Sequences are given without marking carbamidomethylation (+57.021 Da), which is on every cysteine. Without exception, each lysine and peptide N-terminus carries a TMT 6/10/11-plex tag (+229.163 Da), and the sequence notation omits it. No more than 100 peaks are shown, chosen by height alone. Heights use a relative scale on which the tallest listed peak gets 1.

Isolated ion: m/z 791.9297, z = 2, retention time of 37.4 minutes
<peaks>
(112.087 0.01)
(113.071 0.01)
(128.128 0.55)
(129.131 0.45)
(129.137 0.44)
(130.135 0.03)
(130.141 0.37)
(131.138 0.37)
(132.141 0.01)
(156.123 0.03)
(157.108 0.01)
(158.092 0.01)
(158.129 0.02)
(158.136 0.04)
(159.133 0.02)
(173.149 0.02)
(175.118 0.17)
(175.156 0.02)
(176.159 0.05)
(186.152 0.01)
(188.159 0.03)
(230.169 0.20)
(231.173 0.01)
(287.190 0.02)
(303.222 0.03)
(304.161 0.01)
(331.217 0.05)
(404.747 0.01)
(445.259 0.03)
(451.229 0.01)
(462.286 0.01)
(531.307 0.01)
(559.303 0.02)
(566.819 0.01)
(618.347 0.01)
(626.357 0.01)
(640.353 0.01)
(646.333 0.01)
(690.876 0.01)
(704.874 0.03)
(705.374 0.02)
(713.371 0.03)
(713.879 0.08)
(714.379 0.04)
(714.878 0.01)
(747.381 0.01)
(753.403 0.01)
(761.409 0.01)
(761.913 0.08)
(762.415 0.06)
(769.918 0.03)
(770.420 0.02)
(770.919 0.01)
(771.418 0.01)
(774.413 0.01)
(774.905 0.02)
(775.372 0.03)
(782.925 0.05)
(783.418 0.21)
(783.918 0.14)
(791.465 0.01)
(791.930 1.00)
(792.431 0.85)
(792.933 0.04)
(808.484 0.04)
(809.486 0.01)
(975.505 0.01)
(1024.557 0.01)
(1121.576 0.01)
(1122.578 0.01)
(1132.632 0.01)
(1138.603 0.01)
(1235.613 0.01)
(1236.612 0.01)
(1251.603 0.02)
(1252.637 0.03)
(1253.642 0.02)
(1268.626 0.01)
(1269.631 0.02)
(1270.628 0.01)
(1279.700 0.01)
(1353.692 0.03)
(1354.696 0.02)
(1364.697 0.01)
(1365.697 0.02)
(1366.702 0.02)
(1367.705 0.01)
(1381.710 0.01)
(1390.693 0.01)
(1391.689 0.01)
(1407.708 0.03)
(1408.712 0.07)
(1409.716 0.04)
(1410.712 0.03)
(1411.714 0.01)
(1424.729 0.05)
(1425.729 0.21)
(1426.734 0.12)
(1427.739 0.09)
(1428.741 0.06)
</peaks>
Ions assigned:
- 175.118: y_1+ +R
- 304.161: y_2+ +E
- 451.229: y_3+ +F
- 808.484: y_4+ +K
- 404.747: y_4++
- 1024.557: y_6+ +SE
- 1138.603: y_7+ +N
- 1252.637: y_8+ +N
- 331.217: b_1+ +T
- 445.259: b_2+ +N
- 559.303: b_3+ +N
- 646.333: b_4+ +S
- 775.372: b_5+ +E
- 1132.632: b_6+ +K
- 566.819: b_6++
- 1279.700: b_7+ +F
- 640.353: b_7++
- 704.874: b_8++ +E
- 157.108: y_1-H2O+
- 158.092: y_1-NH3+
- 1121.576: y_7-NH3+
- 1235.613: y_8-NH3+
- 303.222: a_1+
- 531.307: a_3+
- 747.381: a_5+
- 782.925: precursor-H2O++
- 783.418: precursor-NH3++
- 791.930: precursor++
- 112.087: imm(R-NH3)
- 230.169: tag ion
- 128.128: tag reporter
- 129.131: tag reporter
- 129.137: tag reporter
- 130.135: tag reporter
- 130.141: tag reporter
- 131.138: tag reporter
- 132.141: tag reporter M+1
- 231.173: tag ion M+1
- 705.374: b_8++ M+1
- 783.918: precursor-NH3++ M+1
- 792.431: precursor++ M+1
- 792.933: precursor++ M+2
- 809.486: y_4+ M+1
- 1122.578: y_7-NH3+ M+1
- 1236.612: y_8-NH3+ M+1
- 1253.642: y_8+ M+1
Proposed sequence: TNNSEKFER
Estimated confidence: confident
Not ruled out: nothing close
Mods: only the fixed ones
Backbone bonds with an ion: 8 of 8
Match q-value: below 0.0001
Precursor neutral mass: 1581.845 Da

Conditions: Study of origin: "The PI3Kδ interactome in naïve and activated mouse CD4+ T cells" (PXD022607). The analysed material came from Mus musculus. Digestion enzyme: trypsin. Data were collected with HCD fragmentation on Q Exactive Plus.